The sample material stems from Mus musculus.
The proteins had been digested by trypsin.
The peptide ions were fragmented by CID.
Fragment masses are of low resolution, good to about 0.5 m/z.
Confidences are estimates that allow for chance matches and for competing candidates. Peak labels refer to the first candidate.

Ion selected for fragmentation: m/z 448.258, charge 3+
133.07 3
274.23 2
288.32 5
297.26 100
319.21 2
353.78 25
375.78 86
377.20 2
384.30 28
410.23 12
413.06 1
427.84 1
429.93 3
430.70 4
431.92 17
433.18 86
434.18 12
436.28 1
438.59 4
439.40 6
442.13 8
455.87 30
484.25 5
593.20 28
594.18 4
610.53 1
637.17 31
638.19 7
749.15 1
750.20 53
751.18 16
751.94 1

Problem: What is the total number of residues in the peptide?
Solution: Residues: 7.

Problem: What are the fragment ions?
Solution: [(433.18, "y2 +GK(+229.16)"), (593.20, "y3 +C(+57.02)"), (297.26, "y3++"), (353.78, "y4++ +L"), (637.17, "b3 +(+229.16)-FPY"), (319.21, "b3++"), (750.20, "b4 +L"), (375.78, "b4++"), (455.87, "b5++ +C(+57.02)"), (442.13, "prec-H2O+++"), (434.18, "y2 13C"), (594.18, "y3 13C"), (638.19, "b3 13C"), (751.18, "b4 13C")]

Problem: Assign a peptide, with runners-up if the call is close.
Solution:
#1 (+229.16)-FPYLC(+57.02)GK(+229.16), 99%

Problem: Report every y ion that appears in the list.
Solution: y2, y3 and y4.

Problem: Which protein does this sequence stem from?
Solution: Sodium- and chloride-dependent GABA transporter 1 (Slc6a1, P31648), residues 70 to 76 (shared; other genes: 1).